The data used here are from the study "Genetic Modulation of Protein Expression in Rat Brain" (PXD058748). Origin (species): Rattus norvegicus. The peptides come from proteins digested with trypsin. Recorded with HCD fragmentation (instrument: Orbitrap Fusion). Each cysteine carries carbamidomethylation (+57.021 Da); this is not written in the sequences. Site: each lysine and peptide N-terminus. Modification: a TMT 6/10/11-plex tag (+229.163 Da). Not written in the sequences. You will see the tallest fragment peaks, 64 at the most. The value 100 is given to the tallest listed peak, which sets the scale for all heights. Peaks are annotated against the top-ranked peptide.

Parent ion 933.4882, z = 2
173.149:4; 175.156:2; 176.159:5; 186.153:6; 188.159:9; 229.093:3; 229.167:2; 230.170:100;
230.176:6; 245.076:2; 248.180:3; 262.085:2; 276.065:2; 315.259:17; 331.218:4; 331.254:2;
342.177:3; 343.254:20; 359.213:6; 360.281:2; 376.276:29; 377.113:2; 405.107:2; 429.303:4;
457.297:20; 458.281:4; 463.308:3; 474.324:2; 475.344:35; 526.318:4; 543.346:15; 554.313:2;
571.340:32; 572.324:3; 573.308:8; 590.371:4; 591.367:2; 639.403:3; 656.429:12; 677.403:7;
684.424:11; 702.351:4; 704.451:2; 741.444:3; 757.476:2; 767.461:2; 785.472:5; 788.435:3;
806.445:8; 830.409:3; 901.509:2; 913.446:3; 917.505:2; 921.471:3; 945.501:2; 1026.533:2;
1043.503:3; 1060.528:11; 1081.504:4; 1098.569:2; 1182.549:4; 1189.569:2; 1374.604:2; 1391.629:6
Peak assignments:
376.276  y1+
475.344  y2+
590.371  y3+
677.403  y4+
806.445  y5+
921.471  y6+
1081.504  y7+
1182.549  y8+
343.254  b1+
457.297  b2+
571.340  b3+
684.424  b4+
785.472  b5+
945.501  b6+
1060.528  b7+
1189.569  b8+
1391.629  b10+
788.435  y5-H2O+
554.313  b3-NH3+
767.461  b5-H2O+
1043.503  b7-NH3+
1374.604  b10-NH3+
315.259  a1+
429.303  a2+
543.346  a3+
656.429  a4+
757.476  a5+
917.505  a6+
229.093  internal NN
245.076  internal DE
262.085  internal TC
276.065  internal CD
342.177  internal NNL
377.113  internal TCD
405.107  internal CDE
230.170  tag ion
Rank 1: LNNLTCDESDVK - 99%
Formula: C72[13C]8H134N18[15N]2O28S; Calculated mass: 1864.9606 Da; Bond coverage: 11 of 11; Observed mass: 1864.962 Da; Residues the ladder does not order: none
Further peaks fit a co-eluting peptide: EVDEQM(+15.99)LAIQSK, 2+, precursor 933.01. Ions: b2+ 458.281, y2+ 463.308, b3+ 573.308, y3+ 591.367, b4+ 702.351, y4+ 704.451, b5+ 830.409